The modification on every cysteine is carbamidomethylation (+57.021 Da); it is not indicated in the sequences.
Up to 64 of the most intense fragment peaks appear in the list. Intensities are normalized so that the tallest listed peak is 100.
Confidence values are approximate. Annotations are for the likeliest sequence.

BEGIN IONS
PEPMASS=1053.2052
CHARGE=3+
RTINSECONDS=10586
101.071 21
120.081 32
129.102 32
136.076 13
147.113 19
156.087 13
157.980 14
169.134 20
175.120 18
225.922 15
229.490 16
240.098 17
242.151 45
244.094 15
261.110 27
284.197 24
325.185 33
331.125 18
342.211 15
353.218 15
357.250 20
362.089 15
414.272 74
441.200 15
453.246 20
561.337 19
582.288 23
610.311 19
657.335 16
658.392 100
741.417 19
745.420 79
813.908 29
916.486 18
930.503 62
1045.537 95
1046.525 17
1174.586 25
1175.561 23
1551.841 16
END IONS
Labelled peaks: {"147.113": "y1", "357.250": "y3", "414.272": "y4", "561.337": "y5", "658.392": "y6", "745.420": "y7", "930.503": "y9", "1045.537": "y10", "1174.586": "y11", "813.908": "y15++", "284.197": "b3", "741.417": "b7", "129.102": "y1-H2O", "610.311": "b6-H2O", "242.151": "int. IQ", "244.094": "int. DQ", "325.185": "int. PVQ", "331.125": "int. SDQ", "453.246": "int. PVQQ", "582.288": "int. PVQQE", "101.071": "imm Q", "120.081": "imm F"}
Top hit: AVIQSELLSFSDQLPVQQEN(+0.98)GQSPFGPLK
Probability correct: 0.90
Modifications: deamidation on N20
Calculated monoisotopic mass: 3156.5979 Da
Precursor error: -1.3 ppm
Matched intensity: 73%
Cleavages seen: 12 of 28
Protein match: C2 domain-containing protein 3 (C2CD3, Q4AC94)
Location: 667-695
Protein's organism: Homo sapiens

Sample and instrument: Sample: Homo sapiens. Recorded for this sample: material: purified centrosomes; extract: centrosome fraction; method: nanoLC-MS/MS, Q Exactive. Enzyme used for proteolysis: trypsin. Fragmentation mode: HCD.